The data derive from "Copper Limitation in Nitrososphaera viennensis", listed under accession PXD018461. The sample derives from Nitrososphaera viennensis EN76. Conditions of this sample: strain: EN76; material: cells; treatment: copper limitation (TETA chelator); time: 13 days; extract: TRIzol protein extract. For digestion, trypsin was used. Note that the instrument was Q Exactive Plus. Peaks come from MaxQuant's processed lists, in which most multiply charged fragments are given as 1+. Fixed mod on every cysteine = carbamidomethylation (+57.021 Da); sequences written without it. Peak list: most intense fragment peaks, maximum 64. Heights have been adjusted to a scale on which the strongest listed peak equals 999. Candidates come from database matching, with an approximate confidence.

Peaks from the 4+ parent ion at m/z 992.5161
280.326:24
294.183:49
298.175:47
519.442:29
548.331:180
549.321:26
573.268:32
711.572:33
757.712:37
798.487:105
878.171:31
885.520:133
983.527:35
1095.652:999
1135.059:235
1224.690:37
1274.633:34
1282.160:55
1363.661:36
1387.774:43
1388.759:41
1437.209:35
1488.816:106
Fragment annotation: 798.487: y7 | 885.520: y8 +S | 1095.652: y10 +PI | 548.331: y10²⁺ | 1224.690: y11 +E | 1387.774: y12 +Y | 1488.816: y13 +T | 1135.059: b22²⁺ | 1282.160: b25-NH3²⁺ | 1363.661: b26-NH3²⁺ | 298.175: internal PIS
Putative peptide: AIIGENAFGHESGIHTHGVINNPLTYEPISPELVGRK, probability 0.60 / another sequence or form, probability 0.40